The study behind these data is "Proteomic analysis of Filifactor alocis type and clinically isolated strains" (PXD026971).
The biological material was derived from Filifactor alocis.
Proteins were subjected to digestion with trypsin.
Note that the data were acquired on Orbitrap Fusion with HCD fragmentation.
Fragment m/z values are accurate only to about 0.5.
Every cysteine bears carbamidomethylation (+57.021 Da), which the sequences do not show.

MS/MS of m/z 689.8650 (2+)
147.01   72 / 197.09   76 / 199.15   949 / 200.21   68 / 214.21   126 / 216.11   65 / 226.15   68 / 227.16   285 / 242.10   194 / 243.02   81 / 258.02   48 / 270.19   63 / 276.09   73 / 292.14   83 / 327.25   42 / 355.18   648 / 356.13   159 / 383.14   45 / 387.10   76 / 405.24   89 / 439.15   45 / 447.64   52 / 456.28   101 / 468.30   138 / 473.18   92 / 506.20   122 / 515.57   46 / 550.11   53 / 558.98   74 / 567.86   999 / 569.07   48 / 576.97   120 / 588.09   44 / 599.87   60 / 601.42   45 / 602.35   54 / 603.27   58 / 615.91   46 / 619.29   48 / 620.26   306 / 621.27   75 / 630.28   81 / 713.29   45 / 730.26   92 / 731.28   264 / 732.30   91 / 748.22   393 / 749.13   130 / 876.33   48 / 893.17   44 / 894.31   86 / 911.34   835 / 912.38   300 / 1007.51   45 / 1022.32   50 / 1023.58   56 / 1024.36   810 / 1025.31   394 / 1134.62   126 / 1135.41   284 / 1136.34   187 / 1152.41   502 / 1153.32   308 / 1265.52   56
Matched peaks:
y_1+ +K 147.01
y_2+ +E 276.09
y_3+ +E 405.24
y_4+ +T 506.20
y_5+ +N 620.26
y_6+ +Q 748.22
y_7+ +Y 911.34
y_7++ 456.28
y_8+ +L 1024.36
y_9+ +Q 1152.41
y_9++ 576.97
y_10+ +I 1265.52
b_2+ +LI 227.16
b_3+ +Q 355.18
b_4+ +L 468.30
y_2-H2O+ 258.02
y_3-H2O+ 387.10
y_5-H2O+ 602.35
y_6-H2O+ 730.26
y_6-NH3+ 731.28
y_7-NH3+ 894.31
y_8-NH3+ 1007.51
y_9-NH3+ 1135.41
y_9-H2O++ 567.86
a_2+ 199.15
a_3+ 327.25
b_3+ iso1 356.13
y_5+ iso1 621.27
y_6-NH3+ iso1 732.30
y_6+ iso1 749.13
y_7+ iso1 912.38
y_8+ iso1 1025.31
y_9-NH3+ iso1 1136.34
y_9+ iso1 1153.32
Best hit: LIQLYQNTEEK
Assignment confidence: 0.99
Lower-ranked matches: n/a
Modified residues: none; Formula: C61H99N15O21; Calculated monoisotopic mass: 1377.7140 Da; Backbone bonds with an ion: 10 of 10; Taxon: Filifactor alocis